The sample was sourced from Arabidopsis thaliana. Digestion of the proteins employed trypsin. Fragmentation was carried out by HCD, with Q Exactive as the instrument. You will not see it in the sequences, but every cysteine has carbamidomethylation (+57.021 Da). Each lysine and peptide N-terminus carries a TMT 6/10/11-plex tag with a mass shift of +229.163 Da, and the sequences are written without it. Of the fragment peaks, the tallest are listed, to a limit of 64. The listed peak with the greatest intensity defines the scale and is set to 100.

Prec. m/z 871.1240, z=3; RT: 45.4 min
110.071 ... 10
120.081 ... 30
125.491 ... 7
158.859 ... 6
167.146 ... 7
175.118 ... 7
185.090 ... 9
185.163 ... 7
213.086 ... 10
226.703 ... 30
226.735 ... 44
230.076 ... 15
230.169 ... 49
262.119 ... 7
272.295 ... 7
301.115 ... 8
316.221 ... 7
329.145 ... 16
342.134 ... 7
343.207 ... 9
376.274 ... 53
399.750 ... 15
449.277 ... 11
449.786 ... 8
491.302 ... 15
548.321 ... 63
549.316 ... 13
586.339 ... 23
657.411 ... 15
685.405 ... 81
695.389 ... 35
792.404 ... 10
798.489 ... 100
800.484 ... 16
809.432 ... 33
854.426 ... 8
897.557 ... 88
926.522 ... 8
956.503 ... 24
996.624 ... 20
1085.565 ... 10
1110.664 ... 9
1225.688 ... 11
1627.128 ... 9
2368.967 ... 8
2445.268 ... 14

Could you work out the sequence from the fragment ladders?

Neutral mass 2610.350 Da (precursor m/z 871.1240, 3+).

y series read C-terminus first; origin at water plus a proton (19.018):
y1 376.274: +357.256 = K(+229.16)
y2 491.302: +115.028 = D
y3 548.321: +57.019 = G
y4 695.389: +147.068 = F
y5 809.432: +114.043 = N
y6 956.503: +147.071 = F
MH+ exceeds the last y ion by 1654.85, corresponding to an open gap

b series | from N-terminus | start H+ (1.007):
b? 586.339: +585.332 = an open gap
b? 685.405: +99.066 = V
b? 798.489: +113.084 = L/I
b? 897.557: +99.068 = V
b? 996.624: +99.067 = V
b? 1110.664: +114.040 = N
b? 1225.688: +115.024 = D

Across the two ladders, b 1225.688 to the complement of y 956.503: 430.17 = an open gap

Sequence with mass gaps: <585.332>VLVVND<430.17>FNFGDK. I and L are not distinguished.

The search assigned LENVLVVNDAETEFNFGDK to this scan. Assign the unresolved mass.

The gap of 585.332 is [+229.1629]-LEN, calculated 585.333.
The gap of 430.17 is AETE, calculated 430.170.
Total: 2610.358 Da calculated, 2610.350 Da from the precursor.

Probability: 0.99
Assigned peaks: y(1) = 376.274 | y(2) = 491.302 | y(3) = 548.321 | y(4) = 695.389 | y(5) = 809.432 | y(6) = 956.503 | b(3) = 586.339 | b(4) = 685.405 | b(5) = 798.489 | b(6) = 897.557 | b(7) = 996.624 | b(8) = 1110.664 | b(9) = 1225.688 | y(5)-NH3 = 792.404 | a(4) = 657.411 | int ND = 230.076 | int FN = 262.119 | int NDA = 301.115 | int VND = 329.145 | imm F = 120.081 | cleaved tag = 230.169 | y(3) M+1 = 549.316